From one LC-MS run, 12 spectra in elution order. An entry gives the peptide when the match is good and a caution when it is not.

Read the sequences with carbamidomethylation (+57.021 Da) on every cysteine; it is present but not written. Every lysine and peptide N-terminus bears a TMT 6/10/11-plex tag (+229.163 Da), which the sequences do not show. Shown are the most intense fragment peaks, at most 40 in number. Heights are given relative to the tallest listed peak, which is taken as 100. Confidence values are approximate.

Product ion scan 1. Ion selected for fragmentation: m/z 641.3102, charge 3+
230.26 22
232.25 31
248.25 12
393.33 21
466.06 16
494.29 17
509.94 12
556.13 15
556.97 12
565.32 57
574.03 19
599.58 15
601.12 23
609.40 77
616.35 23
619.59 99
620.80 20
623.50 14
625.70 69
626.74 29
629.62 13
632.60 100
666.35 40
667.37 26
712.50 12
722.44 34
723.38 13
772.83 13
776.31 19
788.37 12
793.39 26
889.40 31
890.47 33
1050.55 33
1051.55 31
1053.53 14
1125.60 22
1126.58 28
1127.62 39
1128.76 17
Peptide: TCVADESHAGCEK, probability 55%
Interpreted peaks:
- b8^2, 565.32
- y4, 722.44
- y5, 793.39
- b9^2, 601.12
- b5, 776.31
- y8^2, 574.03
- y6^2, 466.06
- y4+i, 723.38
- b10^2, 629.62

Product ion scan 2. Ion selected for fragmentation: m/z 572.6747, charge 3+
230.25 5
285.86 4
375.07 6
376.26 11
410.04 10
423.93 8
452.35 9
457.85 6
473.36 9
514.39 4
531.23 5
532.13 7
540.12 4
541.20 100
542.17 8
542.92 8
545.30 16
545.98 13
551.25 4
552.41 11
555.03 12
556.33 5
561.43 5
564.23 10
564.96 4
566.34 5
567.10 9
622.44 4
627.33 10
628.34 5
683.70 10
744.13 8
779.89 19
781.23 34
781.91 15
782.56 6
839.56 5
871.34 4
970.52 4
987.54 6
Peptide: KCVGGEGPPK, probability 95%
Mods: only the fixed ones
Formula: C67[13C]12H133N16[15N]3O20S
Monoisotopic mass: 1715.0009 Da
Cleavages seen: 6 of 9
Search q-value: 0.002
Protein match: PARP-type domain-containing protein (PAPYR_1744, A0ABQ8USX8)
Residues whose order the peaks leave open: K1-V3, G5-E6
Interpreted peaks:
- b6^2, 545.30
- y3-H2O, 552.41
- y1, 376.26
- y4, 627.33
- y2, 473.36
- precursor-H2O^3, 567.10
- b4^2, 452.35
- b3^2, 423.93
- y9-H2O^2, 556.33
- y4+i, 628.34
- b8^2, 622.44
- y3^2, 285.86

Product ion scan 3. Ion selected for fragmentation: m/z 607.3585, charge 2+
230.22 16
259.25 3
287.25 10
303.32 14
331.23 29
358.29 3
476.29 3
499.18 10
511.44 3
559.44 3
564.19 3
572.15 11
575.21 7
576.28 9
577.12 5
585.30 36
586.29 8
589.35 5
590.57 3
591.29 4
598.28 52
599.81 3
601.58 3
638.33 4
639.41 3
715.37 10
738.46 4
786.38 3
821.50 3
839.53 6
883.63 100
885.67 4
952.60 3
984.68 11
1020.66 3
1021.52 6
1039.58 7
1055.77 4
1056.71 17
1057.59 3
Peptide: TPAPAATISR, probability 95%
Mods: only the fixed ones
Formula: C50[13C]4H93N14[15N]O16
Monoisotopic mass: 1212.7029 Da
Cleavages seen: 7 of 9
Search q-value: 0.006
Protein match: Uncharacterized protein (PAPYR_5601, A0ABQ8UK89)
Residues whose order the peaks leave open: P4-A6
Interpreted peaks:
- y9, 883.63
- precursor-H2O^2, 598.28
- b1, 331.23
- a1, 303.32
- b3, 499.18
- y7, 715.37
- b9, 1039.58
- b7, 839.53
- b9-H2O, 1021.52
- b6, 738.46
- b7-H2O, 821.50
- b8, 952.60
- y4, 476.29
- y8, 786.38

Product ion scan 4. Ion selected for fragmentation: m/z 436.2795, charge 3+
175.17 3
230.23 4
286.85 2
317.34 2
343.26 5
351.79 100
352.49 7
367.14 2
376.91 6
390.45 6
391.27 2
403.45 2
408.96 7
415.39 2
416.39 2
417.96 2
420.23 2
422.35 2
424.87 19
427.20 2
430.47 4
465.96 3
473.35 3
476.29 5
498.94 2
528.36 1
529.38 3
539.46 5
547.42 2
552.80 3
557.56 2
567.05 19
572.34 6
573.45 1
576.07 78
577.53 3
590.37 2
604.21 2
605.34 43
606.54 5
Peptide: FVEIGKR, probability 45%
Interpreted peaks:
- y4^2, 351.79
- b3, 605.34
- b6^2, 567.05
- y3-NH3, 572.34
- b3+i, 606.54
- b2, 476.29
- y1, 175.17
- y6^2, 465.96
- y3-NH3+i, 573.45

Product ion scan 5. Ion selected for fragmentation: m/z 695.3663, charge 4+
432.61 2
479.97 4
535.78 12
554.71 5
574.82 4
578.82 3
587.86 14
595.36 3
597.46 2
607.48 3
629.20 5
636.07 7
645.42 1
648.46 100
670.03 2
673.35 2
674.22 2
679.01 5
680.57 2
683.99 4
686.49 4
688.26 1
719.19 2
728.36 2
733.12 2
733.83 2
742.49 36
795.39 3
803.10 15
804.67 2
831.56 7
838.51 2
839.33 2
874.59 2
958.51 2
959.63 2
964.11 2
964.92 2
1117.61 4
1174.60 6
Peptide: TANGDGEDQGPLVPSANTQLHAK, probability 90%
Mods: only the fixed ones
Formula: C112[13C]8H194N32[15N]2O41
Monoisotopic mass: 2777.4350 Da
Cleavages seen: 3 of 22
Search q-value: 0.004
Protein match: CUB domain-containing protein (PAPYR_7795, A0ABQ8UC56)
Residues whose order the peaks leave open: T1-Q9, P11-V13, P14-K23
Interpreted peaks:
- y10^2, 648.46
- b13^2, 742.49
- y13^2, 803.10
- b10^2, 587.86
- y13^3, 535.78
- y14^2, 831.56
- b10, 1174.60
- y14^3, 554.71
- b9, 1117.61
- b12-H2O^2, 683.99

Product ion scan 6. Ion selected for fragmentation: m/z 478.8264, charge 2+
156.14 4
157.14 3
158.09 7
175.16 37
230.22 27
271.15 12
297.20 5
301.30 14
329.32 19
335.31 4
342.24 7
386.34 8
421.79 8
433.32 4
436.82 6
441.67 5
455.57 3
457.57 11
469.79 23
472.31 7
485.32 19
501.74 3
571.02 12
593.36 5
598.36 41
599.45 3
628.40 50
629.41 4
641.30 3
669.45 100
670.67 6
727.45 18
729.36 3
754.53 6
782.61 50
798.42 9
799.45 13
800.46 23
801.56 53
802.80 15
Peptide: AALLALR, probability 30% / AAILALR, probability 30% / LAAIAIR, probability 10%
Interpreted peaks, assuming the first:
- b5, 669.45
- b6, 782.61
- b4, 598.36
- y1, 175.16
- precursor-H2O^2, 469.79
- b3, 485.32
- b1, 301.30
- y2-NH3, 271.15
- y1-NH3, 158.09
- y3-NH3, 342.24
- y4, 472.31
- a6, 754.53
- b4+i, 599.45

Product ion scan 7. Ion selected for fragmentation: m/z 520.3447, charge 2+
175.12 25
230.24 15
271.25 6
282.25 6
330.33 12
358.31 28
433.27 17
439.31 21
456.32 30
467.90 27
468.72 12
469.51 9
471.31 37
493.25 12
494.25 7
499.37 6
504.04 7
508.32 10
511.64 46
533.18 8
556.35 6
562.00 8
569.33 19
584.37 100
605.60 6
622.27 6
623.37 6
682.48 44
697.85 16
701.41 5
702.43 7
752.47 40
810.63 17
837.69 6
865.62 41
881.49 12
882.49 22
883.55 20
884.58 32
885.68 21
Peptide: QLIPALR, probability 85%
Mods: only the fixed ones
Formula: C45[13C]4H87N12[15N]O11
Monoisotopic mass: 1038.6753 Da
Cleavages seen: 5 of 6
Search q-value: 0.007
Protein match: Serine/threonine-protein phosphatase 2A 65 kDa regulatory subunit A beta (PAPYR_3835, A0ABQ8ULQ0)
Residues whose order the peaks leave open: P4-A5
Interpreted peaks:
- b3, 584.37
- precursor-H2O^2, 511.64
- y6, 682.48
- b6, 865.62
- b5, 752.47
- b2, 471.31
- y4, 456.32
- b1, 358.31
- y1, 175.12
- y4-NH3, 439.31
- y5, 569.33
- a1, 330.33
- y2-NH3, 271.25
- a3, 556.35

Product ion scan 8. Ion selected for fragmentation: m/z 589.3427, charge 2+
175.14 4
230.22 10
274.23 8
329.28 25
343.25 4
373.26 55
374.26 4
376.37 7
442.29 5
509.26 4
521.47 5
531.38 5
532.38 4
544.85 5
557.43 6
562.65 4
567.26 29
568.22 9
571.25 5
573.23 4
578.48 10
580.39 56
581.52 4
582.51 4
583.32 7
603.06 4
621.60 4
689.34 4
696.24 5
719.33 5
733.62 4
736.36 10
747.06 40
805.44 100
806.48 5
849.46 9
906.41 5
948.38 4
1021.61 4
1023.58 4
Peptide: VLTFDTPR, probability 75%
Interpreted peaks:
- b5, 805.44
- precursor-H2O^2, 580.39
- y3, 373.26
- b1, 329.28
- y6, 736.36
- y7, 849.46
- b6, 906.41
- b5+i, 806.48
- y6-NH3, 719.33
- b2, 442.29
- y3+i, 374.26
- y1, 175.14

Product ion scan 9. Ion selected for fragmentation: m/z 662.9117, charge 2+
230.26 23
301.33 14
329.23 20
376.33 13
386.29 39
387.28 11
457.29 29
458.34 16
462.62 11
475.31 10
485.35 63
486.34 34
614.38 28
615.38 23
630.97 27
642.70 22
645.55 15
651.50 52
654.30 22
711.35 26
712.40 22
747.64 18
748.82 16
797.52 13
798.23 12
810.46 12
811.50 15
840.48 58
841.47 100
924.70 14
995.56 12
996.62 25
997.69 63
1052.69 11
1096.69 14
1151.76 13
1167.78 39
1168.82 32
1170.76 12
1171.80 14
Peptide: VGVPEVLAGVR, probability 75%
Interpreted peaks:
- b3, 485.35
- y8, 840.48
- b2, 386.29
- a3, 457.29
- y6, 614.38
- b5, 711.35
- y10, 996.62
- b1, 329.23
- a1, 301.33
- b6, 810.46
- b2+i, 387.28

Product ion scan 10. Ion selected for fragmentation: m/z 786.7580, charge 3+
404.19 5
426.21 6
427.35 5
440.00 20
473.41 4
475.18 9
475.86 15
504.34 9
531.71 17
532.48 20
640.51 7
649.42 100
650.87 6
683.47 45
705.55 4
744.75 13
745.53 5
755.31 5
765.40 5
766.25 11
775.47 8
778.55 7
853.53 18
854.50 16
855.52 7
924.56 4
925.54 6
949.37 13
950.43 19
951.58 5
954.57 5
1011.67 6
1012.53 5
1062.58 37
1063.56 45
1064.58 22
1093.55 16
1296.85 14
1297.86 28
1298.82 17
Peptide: GEYNNAAIPSTSAPNALIAVR, probability 90%
Mods: only the fixed ones
Formula: C100[13C]4H169N28[15N]O33
Monoisotopic mass: 2357.2542 Da
Cleavages seen: 6 of 20
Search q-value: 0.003
Protein match: Choice-of-anchor D domain (PAPYR_2452, A0ABQ8URC5)
Residues whose order the peaks leave open: G1-A6, P9-T11, P14-R21
Interpreted peaks:
- b8, 1062.58
- b6^2, 440.00
- y8, 853.53
- y13, 1296.85
- b7, 949.37
- y10, 1011.67
- y10+i, 1012.53
- y9, 924.56
- y14^2, 705.55

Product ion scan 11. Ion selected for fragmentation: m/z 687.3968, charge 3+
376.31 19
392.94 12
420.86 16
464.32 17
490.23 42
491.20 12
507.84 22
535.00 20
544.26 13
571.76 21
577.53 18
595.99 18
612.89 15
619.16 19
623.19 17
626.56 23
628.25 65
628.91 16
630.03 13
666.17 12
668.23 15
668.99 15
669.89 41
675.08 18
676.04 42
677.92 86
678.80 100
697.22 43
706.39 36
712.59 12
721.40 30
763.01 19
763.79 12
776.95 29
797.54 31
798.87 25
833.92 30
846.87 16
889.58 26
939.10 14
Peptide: NFITPLVQLVSEPAFR, probability 90%
Mods: only the fixed ones
Formula: C94[13C]4H155N22[15N]O25
Monoisotopic mass: 2059.1669 Da
Cleavages seen: 6 of 15
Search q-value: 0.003
Residues whose order the peaks leave open: N1-T4, P5-Q8, P13-R16
Interpreted peaks:
- y12^2, 678.80
- b10^2, 677.92
- b9^2, 628.25
- y4, 490.23
- y6, 706.39
- b11^2, 721.40
- b8^2, 571.76
- y5, 619.16
- b10-H2O^2, 668.99
- b11-H2O^2, 712.59

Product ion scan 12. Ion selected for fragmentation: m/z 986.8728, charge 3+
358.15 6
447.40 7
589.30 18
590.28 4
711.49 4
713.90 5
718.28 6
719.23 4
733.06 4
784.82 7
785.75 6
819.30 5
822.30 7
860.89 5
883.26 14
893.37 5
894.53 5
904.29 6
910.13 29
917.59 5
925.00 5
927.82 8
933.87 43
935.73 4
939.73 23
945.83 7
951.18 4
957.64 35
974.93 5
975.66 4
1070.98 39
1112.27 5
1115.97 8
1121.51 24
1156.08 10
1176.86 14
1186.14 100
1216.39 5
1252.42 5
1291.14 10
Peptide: unassigned

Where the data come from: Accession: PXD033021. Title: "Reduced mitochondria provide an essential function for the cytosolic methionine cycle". Species of origin: Paratrimastix pyriformis. Sample conditions: material: cells; tmt channels: differential centrifugation subcellular fractions (LOPIT). Peptides were produced with trypsin as the protease. Precursors were fragmented using CID; instrument: Orbitrap Fusion. Fragment tolerance: 0.5 m/z.